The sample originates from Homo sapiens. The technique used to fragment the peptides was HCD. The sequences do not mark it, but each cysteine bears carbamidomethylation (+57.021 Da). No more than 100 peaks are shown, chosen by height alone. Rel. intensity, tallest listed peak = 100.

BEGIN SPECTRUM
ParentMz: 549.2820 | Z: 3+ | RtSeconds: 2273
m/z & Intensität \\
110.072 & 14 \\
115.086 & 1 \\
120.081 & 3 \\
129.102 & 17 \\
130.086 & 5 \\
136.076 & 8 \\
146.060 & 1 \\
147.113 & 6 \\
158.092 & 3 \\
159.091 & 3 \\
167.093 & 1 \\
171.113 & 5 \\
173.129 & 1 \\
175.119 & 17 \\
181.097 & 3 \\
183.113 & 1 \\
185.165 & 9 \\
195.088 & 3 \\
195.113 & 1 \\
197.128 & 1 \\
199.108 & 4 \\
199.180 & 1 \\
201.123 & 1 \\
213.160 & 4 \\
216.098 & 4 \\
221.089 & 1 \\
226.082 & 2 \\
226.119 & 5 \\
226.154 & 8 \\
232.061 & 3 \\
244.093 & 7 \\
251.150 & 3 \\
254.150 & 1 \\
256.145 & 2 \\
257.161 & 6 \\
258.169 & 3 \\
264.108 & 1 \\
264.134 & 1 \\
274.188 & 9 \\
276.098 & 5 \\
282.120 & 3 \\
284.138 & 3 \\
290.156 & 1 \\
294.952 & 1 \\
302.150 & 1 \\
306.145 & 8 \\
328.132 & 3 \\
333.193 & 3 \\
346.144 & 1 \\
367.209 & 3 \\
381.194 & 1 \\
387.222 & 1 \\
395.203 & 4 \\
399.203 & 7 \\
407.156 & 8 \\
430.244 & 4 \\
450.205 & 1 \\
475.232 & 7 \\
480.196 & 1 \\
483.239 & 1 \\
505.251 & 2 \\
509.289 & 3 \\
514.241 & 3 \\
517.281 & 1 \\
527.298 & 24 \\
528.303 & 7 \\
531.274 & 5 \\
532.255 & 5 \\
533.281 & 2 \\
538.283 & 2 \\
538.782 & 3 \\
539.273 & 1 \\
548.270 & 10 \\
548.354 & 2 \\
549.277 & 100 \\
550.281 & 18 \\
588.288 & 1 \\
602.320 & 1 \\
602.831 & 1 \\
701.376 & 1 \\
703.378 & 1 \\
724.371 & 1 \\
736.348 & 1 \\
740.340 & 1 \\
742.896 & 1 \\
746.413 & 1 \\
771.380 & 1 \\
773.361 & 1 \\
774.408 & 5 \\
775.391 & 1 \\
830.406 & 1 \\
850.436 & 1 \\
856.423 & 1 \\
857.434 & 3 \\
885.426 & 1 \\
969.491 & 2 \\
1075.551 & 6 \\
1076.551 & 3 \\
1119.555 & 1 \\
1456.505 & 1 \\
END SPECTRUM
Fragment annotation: 147.113 y1, 333.193 y2, 430.244 y3, 527.298 y4, 850.436 y6, 1075.551 y8, 538.283 y8++, 602.320 y9++, 724.371 y11++, 199.108 b2, 346.144 b3, 129.102 y1-H2O, 130.086 y1-NH3, 509.289 y4-H2O, 181.097 b2-H2O, 328.132 b3-H2O, 171.113 a2, 381.194 internal PPW, 774.408 internal PKPQWH, 110.072 imm. H, 159.091 imm. W, 528.303 y4 M+1, 538.782 y8++ M+1, 1076.551 y8 M+1
Best match: PTM[+15.9949]PKPQWHPPWK
Confidence in the match: near certain
Modified residues: oxidation on M3
Theoretical neutral mass: 1644.8235 Da
Precursor mass error: +0.4 ppm
Intensity explained: 27%
Order not shown by the fragments: P1-T2, P6-Q7, W8-H9